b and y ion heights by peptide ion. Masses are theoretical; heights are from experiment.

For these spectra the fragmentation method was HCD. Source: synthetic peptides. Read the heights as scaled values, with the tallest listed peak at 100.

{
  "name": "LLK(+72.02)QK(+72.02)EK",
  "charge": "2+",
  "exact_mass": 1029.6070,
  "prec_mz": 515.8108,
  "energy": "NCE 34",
  "msms": [[147.113,13,"y1"],[227.175,15,"b2"],[276.155,4,"y2"],[402.727,11,"y5++"],[427.292,5,"b3"],[459.269,8,"y6++"],[476.271,21,"y3"],[555.350,1,"b4"],[604.330,20,"y4"],[804.446,100,"y5"],[917.530,26,"y6"]]
}

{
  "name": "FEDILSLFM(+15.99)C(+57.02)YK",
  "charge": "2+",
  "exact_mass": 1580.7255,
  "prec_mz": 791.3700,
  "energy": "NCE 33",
  "msms": [[147.113,11,"y1"],[277.118,47,"b2"],[310.176,7,"y2"],[392.145,100,"b3"],[505.229,9,"b4"],[618.313,3,"b5"]]
}

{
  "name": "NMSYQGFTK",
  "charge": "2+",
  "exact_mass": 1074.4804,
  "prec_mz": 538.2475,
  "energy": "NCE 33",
  "msms": [[147.113,15,"y1"],[246.091,19,"b2"],[248.160,17,"y2"],[333.123,4,"b3"],[395.229,8,"y3"],[452.250,37,"y4"],[580.309,16,"y5"],[743.372,34,"y6"],[830.404,100,"y7"],[961.445,4,"y8"]]
}

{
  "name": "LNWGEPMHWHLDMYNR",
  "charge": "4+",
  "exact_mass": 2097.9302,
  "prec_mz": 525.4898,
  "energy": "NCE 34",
  "msms": [[145.085,7,"y2++"],[175.119,56,"y1"],[228.134,38,"b2"],[452.225,14,"y3"],[474.721,10,"y7++"],[500.561,17,"y11+++"],[567.761,21,"y8++"],[583.266,58,"y4"],[636.291,47,"y9++"],[698.293,77,"y5"],[701.811,22,"y10++"],[750.337,100,"y11++"],[811.377,64,"y6"],[843.369,31,"y13++"],[948.436,77,"y7"],[1134.515,62,"y8"],[1271.574,14,"y9"]]
}

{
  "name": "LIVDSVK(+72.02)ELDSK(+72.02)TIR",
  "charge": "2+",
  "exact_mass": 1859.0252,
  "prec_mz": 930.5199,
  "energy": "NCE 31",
  "msms": [[175.119,63,"y1"],[227.175,85,"b2"],[288.203,19,"y2"],[326.244,2,"b3"],[389.251,21,"y3"],[441.271,12,"b4"],[517.280,4,"y8++"],[528.303,9,"b5"],[589.367,3,"y4"],[617.338,26,"y9++"],[676.399,58,"y5"],[791.426,40,"y6"],[827.487,4,"b7"],[904.510,89,"y7"],[1033.552,100,"y8"],[1233.668,81,"y9"],[1332.737,31,"y10"],[1419.769,41,"y11"],[1534.796,20,"y12"],[1633.864,12,"y13"]]
}

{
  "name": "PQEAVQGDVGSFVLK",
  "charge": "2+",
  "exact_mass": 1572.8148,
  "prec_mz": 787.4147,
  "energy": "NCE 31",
  "msms": [[147.113,39,"y1"],[226.119,100,"b2"],[260.197,20,"y2"],[355.161,69,"b3"],[359.265,11,"y3"],[375.231,4,"y7++"],[426.198,76,"b4"],[506.334,8,"y4"],[525.267,23,"b5"],[593.366,8,"y5"],[650.387,26,"y6"],[653.325,11,"b6"],[710.347,1,"b7"],[738.888,2,"y14++"],[749.456,16,"y7"],[825.374,15,"b8"],[864.483,11,"y8"],[921.504,47,"y9"],[1049.563,24,"y10"],[1068.496,3,"b11"],[1148.631,13,"y11"],[1215.564,1,"b12"],[1219.668,16,"y12"],[1314.632,3,"b13"],[1348.711,25,"y13"],[1476.769,2,"y14"]]
}

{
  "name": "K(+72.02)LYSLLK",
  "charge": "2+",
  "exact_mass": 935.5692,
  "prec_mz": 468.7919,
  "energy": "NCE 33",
  "msms": [[147.113,53,"y1"],[260.197,43,"y2"],[314.207,36,"b2"],[373.281,13,"y3"],[460.313,27,"y4"],[477.271,32,"b3"],[564.303,9,"b4"],[623.376,100,"y5"],[677.387,3,"b5"],[736.460,58,"y6"]]
}

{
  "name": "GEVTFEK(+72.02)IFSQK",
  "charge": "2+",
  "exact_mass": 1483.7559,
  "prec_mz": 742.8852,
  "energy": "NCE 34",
  "msms": [[147.113,27,"y1"],[187.071,81,"b2"],[275.171,7,"y2"],[286.140,32,"b3"],[362.203,60,"y3"],[387.187,14,"b4"],[509.272,73,"y4"],[622.356,41,"y5"],[822.472,44,"y6"],[951.515,100,"y7"],[976.499,6,"b8"],[1098.583,50,"y8"],[1199.631,54,"y9"],[1298.699,9,"y10"]]
}